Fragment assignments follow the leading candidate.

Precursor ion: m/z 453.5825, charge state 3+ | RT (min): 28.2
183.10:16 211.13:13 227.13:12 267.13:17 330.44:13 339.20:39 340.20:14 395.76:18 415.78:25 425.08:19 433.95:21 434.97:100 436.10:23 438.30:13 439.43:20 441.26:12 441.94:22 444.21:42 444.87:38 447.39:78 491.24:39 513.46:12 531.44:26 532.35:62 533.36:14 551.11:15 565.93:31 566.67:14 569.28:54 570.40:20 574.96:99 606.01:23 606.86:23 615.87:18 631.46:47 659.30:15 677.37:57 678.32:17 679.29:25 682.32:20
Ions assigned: 183.10 a2, 211.13 b2, 339.20 y5++, 395.76 y6++, 434.97 b8++, 491.24 y4, 569.28 b6, 570.40 b6 isotope, 574.96 y10++, 606.86 b11++, 631.46 y11++, 659.30 y5-H2O, 677.37 y5, 678.32 y5 isotope, 682.32 b7
Putative peptide: PLESAAIWSKEK, high, 99%
Modified residues: none
Elemental formula: C62H99N15O19
Monoisotopic mass: 1357.7242 Da
Precursor mass error: +1.1 ppm
Intensity explained: 49%
Cleavages seen: 6 of 11
Observed mass: 1357.726 Da
Specificity: one end was not made by the enzyme

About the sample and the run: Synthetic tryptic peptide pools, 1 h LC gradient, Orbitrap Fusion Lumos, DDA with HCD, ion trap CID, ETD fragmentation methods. Recorded for this sample: run type: standard; material: synthetic tryptic peptide pool. Precursor fragmentation: CID. Low-resolution MS/MS; allow 0.5 m/z on fragment masses. Material: synthetic peptides.